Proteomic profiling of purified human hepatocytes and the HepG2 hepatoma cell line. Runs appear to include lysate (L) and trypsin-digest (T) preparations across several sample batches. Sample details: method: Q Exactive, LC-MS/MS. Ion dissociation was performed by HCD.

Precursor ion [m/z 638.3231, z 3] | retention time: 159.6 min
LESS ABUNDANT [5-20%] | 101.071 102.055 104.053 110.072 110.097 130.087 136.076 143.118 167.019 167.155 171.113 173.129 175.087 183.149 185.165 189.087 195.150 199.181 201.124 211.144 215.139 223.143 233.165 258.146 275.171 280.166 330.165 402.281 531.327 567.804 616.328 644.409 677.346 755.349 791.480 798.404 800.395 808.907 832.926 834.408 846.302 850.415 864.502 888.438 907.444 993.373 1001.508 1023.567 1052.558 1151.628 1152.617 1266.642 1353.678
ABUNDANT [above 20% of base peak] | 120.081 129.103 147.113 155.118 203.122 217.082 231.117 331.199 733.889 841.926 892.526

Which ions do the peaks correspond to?
ion	m/z
y1 +K	147.11
y3 +RV	402.28
y4 +E	531.33
y5 +I	644.41
y6 +F	791.48
y7 +T	892.53
y8 +M	1023.57
y9 +Q	1151.63
y10 +D	1266.64
y11 +S	1353.68
y11++	677.35
y12++ +L	733.89
y13++ +E	798.40
y14++ +S	841.93
y15++ +M	907.44
b2 +VM	231.12
y1-H2O	129.10
y1-NH3	130.09
y9-NH3++	567.80
y14-H2O++	832.93
a2	203.12
internal LS-CO	173.13
internal SE-CO	189.09
internal LS	201.12
internal SE	217.08
internal SEL	330.17
imm Q	101.07
imm E	102.06
imm M	104.05
imm F	120.08

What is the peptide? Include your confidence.
VMSELSDQMTFIERVK
Assignment confidence: 0.99

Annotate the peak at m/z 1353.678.
The peak at m/z 1353.678 is y11: the last 11 residues (SDQMTFIERVK), charge 1+.

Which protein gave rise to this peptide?
UDP-glucuronosyltransferase 2B4 (UGT2B4, P06133), residues 197 to 212.